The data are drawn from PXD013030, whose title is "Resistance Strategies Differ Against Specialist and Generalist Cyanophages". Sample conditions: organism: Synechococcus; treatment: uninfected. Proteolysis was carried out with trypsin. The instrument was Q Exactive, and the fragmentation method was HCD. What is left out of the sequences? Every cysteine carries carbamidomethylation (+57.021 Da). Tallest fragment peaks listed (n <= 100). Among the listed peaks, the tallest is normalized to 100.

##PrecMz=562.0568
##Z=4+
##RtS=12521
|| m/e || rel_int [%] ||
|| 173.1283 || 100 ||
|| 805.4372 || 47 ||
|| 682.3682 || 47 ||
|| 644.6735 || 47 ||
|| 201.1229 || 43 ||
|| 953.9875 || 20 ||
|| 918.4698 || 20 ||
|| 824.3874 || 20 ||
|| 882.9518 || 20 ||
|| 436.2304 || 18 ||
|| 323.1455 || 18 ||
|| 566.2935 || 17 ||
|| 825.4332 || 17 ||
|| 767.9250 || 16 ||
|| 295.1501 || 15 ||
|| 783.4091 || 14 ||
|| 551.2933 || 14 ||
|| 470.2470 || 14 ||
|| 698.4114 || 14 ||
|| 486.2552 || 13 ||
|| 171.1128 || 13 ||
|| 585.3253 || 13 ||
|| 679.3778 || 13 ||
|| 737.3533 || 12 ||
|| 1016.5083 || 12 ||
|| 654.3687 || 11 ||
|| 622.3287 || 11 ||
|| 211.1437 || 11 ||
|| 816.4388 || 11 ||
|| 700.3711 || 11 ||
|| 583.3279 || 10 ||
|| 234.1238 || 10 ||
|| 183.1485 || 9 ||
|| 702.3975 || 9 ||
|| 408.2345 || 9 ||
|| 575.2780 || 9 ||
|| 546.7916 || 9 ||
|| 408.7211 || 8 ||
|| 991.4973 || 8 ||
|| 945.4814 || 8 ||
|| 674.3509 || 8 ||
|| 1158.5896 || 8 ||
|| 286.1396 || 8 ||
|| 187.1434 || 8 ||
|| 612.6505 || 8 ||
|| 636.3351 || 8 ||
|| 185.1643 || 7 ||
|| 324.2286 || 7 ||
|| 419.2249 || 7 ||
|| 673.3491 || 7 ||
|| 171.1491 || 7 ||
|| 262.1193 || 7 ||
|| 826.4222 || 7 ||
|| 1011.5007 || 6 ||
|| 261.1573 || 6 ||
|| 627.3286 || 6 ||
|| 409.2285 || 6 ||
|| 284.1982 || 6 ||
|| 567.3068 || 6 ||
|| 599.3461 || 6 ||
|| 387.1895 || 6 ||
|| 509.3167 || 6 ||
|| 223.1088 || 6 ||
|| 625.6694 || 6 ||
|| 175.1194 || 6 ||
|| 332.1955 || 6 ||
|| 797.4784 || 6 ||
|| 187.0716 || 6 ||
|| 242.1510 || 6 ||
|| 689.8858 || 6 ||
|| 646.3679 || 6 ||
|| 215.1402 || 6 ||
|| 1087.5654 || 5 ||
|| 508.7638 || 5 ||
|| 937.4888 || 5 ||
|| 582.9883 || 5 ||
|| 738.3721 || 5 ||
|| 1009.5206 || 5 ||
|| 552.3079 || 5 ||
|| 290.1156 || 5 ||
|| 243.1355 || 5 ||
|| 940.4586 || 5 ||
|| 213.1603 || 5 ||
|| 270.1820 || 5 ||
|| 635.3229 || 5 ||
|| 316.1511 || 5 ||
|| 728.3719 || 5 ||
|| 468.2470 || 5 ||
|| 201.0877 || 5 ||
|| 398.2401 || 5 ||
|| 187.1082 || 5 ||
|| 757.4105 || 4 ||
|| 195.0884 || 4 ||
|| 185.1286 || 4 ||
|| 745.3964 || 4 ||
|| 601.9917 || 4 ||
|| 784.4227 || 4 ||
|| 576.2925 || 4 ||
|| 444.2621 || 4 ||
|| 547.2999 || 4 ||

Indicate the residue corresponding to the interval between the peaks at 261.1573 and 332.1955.
The observed gap, 71.0382, agrees with the residue mass of alanine (A), 71.0371.

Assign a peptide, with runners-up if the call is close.
SLIGAGHPILQAAAEHLFSAGGK
Conf.: almost certain

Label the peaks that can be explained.
mz,ion
261.1573,y3
332.1955,y4
419.2249,y5
566.2935,y6
679.3778,y7
816.4388,y8
408.7211,y8++
945.4814,y9
1016.5083,y10
508.7638,y10++
1087.5654,y11
1158.5896,y12
700.3711,y14++
805.4372,y16++
582.9883,y17+++
601.9917,y18+++
625.6694,y19+++
644.6735,y20+++
682.3682,y21+++
201.1229,b2
187.1082,y2-NH3
635.3229,y13-NH3++
173.1283,a2
171.1128,internal-IG
183.1485,internal-PI-CO
195.0884,internal-GH
201.0877,internal-AE
211.1437,internal-PI
242.1510,internal-LQ
284.1982,internal-LIG
323.1455,internal-GAGH
324.2286,internal-PIL
583.3279,y17+++ isotope

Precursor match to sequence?
A theoretical m/z of 562.0577 puts the error at -1.5 ppm.

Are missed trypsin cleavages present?
It has none.

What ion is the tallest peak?
m/z 173.1283 is labelled a2, which refers to the first 2 residues (SL), charge 1+, minus CO.